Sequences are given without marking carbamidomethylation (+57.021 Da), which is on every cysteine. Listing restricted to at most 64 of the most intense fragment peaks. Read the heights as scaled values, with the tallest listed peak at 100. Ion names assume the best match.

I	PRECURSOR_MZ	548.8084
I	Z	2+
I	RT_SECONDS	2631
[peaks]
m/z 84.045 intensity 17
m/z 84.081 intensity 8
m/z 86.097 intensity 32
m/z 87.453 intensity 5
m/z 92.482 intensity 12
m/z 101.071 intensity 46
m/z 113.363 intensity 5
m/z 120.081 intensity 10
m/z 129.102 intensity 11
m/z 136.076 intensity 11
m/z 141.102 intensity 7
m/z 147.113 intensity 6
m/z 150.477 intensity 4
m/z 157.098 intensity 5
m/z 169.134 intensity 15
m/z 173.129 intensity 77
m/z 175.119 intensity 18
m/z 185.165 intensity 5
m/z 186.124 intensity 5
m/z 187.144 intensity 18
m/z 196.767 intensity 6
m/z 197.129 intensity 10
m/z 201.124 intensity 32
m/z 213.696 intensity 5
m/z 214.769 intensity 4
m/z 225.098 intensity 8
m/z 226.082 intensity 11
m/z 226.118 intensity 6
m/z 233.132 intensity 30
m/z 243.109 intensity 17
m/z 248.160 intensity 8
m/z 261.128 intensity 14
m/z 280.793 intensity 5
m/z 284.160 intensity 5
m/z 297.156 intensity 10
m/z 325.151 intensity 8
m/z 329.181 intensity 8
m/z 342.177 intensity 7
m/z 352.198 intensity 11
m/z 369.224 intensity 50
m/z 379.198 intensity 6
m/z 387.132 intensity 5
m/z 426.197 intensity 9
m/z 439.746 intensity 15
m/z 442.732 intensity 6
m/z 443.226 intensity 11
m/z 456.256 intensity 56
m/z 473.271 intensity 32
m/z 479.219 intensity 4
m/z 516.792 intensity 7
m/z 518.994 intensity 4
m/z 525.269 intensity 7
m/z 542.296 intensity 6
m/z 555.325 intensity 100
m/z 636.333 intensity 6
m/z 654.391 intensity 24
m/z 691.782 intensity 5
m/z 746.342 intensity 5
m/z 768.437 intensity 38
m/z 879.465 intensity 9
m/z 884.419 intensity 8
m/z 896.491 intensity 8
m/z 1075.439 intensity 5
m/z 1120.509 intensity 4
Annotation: 84.045 [imm. Q-NH3], 86.097 [imm. L/I], 101.071 [imm. Q], 173.129 [a2], 175.119 [y1], 201.124 [b2], 243.109 [internal QN], 284.160 [internal VSP], 329.181 [b3], 342.177 [internal QNV], 352.198 [y3-NH3], 369.224 [y3], 426.197 [b4-NH3], 439.746 [y8-H2O++], 443.226 [b4], 456.256 [y4], 525.269 [b5-NH3], 542.296 [b5], 555.325 [y5], 654.391 [y6], 768.437 [y7], 879.465 [y8-NH3], 896.491 [y8]
Best hit: SLQNVVSPPR
Probability: 99%
Molecular formula: C47H81N15O15
Theoretical neutral mass: 1095.6037 Da
Matched intensity: 63%
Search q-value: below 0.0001
Neutral mass: 1095.602 Da
Order taken from the database: S1-L2

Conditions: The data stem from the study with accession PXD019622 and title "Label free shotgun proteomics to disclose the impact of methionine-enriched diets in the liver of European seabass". Biological source: Dicentrarchus labrax. Recorded for this sample: material: liver; time: 85 days of feeding. Proteins were subjected to digestion with trypsin. Instrument | Q Exactive.